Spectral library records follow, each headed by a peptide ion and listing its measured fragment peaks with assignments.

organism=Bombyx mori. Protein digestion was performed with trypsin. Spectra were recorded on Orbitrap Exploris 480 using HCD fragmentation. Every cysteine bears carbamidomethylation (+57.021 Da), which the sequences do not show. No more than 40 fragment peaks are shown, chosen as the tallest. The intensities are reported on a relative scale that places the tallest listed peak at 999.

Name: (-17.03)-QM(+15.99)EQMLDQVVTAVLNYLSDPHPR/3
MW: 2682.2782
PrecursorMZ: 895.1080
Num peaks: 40
225.125 391
240.099 184
243.135 226
244.095 270
251.104 152
258.111 176
259.076 332 b2
263.139 265
272.172 378 y2
357.178 174 internal LDQ
372.194 352
388.121 153 b3
427.182 288
443.233 401
506.288 999 y4
516.176 378 b4
556.314 223
592.316 158
778.362 200
821.426 161 y7
877.440 160
891.437 177
917.477 170
956.534 305
981.502 275
982.490 192
984.500 220 y8
1038.508 175
1086.593 418
1098.545 298 y9
1101.607 267
1174.641 297
1211.629 294 y10
1310.699 169 y11
1381.735 167 y12
1434.704 348
1441.797 406
1482.774 197 y13
1483.791 215
1581.874 161
Match probability: 0.99